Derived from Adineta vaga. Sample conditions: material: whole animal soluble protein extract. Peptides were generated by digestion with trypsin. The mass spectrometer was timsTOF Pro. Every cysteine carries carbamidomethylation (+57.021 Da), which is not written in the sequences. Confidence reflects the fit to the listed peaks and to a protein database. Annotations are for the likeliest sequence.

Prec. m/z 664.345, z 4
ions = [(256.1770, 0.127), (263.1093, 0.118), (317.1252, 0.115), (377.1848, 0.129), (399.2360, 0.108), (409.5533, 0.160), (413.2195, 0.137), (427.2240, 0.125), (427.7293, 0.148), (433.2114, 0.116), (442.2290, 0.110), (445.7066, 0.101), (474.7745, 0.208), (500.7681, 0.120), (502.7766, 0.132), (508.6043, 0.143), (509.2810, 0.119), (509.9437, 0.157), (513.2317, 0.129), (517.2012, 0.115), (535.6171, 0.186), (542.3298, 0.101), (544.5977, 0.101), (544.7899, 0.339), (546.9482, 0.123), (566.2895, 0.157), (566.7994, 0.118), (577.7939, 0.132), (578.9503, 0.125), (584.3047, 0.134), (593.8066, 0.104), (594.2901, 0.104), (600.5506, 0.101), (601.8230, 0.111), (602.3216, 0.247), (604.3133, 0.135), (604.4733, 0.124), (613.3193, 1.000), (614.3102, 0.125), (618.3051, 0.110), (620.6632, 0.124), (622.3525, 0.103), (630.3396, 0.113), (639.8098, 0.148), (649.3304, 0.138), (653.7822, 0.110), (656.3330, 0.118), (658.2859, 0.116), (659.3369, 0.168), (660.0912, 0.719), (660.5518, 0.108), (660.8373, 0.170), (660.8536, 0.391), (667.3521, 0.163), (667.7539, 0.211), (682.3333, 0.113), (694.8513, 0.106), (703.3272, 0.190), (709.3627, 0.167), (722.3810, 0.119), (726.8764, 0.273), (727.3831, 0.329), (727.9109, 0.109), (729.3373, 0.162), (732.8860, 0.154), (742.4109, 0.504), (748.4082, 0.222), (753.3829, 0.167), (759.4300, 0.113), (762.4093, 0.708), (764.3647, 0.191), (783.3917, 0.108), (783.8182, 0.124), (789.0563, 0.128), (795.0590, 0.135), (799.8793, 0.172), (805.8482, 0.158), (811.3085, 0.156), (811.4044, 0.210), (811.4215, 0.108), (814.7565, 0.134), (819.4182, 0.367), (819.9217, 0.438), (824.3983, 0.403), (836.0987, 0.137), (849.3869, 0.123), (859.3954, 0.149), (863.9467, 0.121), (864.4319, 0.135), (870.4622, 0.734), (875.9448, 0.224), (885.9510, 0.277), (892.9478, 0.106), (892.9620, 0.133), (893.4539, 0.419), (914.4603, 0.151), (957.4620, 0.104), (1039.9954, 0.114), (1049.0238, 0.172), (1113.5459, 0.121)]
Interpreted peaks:
544.7899: y9++
613.3193: y10++
442.2290: y11+++
726.8764: y12++
762.4093: y13++
508.6043: y13+++
819.4182: y14++
892.9620: y15++
742.4109: b6
870.4622: b7
509.2810: b8++
566.2895: b9++
601.8230: b10++
604.3133: y10-H2O++
753.3829: y13-H2O++
427.2240: b7-NH3++
500.7681: b8-NH3++
1039.9954: b18-NH3++
660.0912: precursor-NH3++++
399.2360: int LRE
727.3831: y12++ isotope
819.9217: y14++ isotope
Best hit: TLREELQFNAQVHETAIDEVRR (90%)
Molecular formula: C113H184N36O38
Calculated mass: 2653.3572 Da
Share of listed intensity explained: 37%
Backbone bonds with an ion: 8 of 21
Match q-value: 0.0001
Stretches of unproven order: T1-L6, E14-R22